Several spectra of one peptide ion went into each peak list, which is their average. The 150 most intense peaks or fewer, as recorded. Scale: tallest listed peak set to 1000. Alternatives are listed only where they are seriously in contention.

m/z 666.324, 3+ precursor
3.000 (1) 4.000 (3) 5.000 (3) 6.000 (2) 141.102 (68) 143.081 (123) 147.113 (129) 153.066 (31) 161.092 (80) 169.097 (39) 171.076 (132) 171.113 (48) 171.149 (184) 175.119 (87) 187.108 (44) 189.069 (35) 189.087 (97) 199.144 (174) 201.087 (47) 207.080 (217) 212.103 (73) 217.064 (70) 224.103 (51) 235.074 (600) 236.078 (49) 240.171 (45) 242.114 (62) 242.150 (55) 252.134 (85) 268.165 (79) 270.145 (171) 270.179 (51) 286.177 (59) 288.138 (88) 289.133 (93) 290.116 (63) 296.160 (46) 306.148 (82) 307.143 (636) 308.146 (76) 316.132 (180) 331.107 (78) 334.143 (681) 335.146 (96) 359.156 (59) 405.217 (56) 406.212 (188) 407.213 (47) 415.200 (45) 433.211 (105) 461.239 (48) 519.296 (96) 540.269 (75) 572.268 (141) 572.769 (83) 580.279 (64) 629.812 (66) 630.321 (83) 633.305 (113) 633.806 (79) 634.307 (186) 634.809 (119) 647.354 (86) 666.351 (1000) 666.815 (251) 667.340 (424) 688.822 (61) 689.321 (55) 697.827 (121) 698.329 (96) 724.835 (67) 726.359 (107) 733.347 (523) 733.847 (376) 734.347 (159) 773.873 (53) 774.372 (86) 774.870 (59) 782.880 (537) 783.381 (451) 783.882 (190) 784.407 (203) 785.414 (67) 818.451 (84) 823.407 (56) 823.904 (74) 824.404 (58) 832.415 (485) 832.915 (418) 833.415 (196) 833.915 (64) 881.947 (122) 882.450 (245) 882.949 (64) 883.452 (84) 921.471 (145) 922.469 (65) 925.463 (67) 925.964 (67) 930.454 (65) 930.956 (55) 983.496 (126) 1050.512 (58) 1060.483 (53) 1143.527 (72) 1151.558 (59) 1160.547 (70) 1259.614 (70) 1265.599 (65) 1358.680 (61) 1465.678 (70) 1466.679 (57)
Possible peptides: {"M(+15.99)SVVVAENTEHHQLVC(+57.02)K": "almost certain, 99%"}
Modified residues: oxidation on M1 and carbamidomethylation on C16
Chemical formula: C83H137N25O28S2
Calculated monoisotopic mass: 1995.9506 Da
Intensity explained: 71%
Backbone bonds with an ion: 16 of 16
Taxon: Escherichia coli
Order not shown by the fragments: none
Marked peaks: 147.113 y(1), 307.143 y(2), 406.212 y(3), 519.296 y(4), 647.354 y(5), 784.407 y(6), 921.471 y(7), 461.239 y(7)²⁺, 1050.512 y(8), 1151.558 y(9), 1265.599 y(10), 633.305 y(10)²⁺, 697.827 y(11)²⁺, 1465.678 y(12), 733.347 y(12)²⁺, 782.880 y(13)²⁺, 832.415 y(14)²⁺, 881.947 y(15)²⁺, 925.463 y(16)²⁺, 235.074 b(2), 334.143 b(3), 433.211 b(4), 289.133 y(2)-H2O, 290.116 y(2)-NH3, 630.321 y(5)-NH3, 688.822 y(11)-H2O²⁺, 724.835 y(12)-NH3²⁺, 773.873 y(13)-H2O²⁺, 774.372 y(13)-NH3²⁺, 823.407 y(14)-H2O²⁺, 823.904 y(14)-NH3²⁺, 171.076 b(2)-CH4SO, 217.064 b(2)-H2O, 270.145 b(3)-CH4SO, 316.132 b(3)-H2O, 415.200 b(4)-H2O, 883.452 b(9)-CH4SO, 207.080 a(2), 306.148 a(3), 405.217 a(4), 169.097 int SV-H2O, 171.113 int VA, 171.149 int VV-CO, 187.108 int SV, 199.144 int VV, 201.087 int AE, 242.150 int QL, 268.165 int SVV-H2O, 270.179 int VVA, 286.177 int SVV, 236.078 b(2) M+1, 308.146 y(2) M+1, 335.146 b(3) M+1, 407.213 y(3) M+1, 633.806 y(10)²⁺ M+1, 689.321 y(11)-H2O²⁺ M+1, 698.329 y(11)²⁺ M+1, 733.847 y(12)²⁺ M+1, 734.347 y(12)²⁺ M+2, 774.870 y(13)-NH3²⁺ M+1, 783.381 y(13)²⁺ M+1, 783.882 y(13)²⁺ M+2, 785.414 y(6) M+1, 824.404 y(14)-NH3²⁺ M+1, 832.915 y(14)²⁺ M+1, 833.415 y(14)²⁺ M+2, 833.915 y(14)²⁺ M+3, 882.450 y(15)²⁺ M+1, 882.949 y(15)²⁺ M+2, 922.469 y(7) M+1, 925.964 y(16)²⁺ M+1, 1466.679 y(12) M+1

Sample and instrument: Species sampled: Escherichia coli. The experiment used HCD for fragmentation.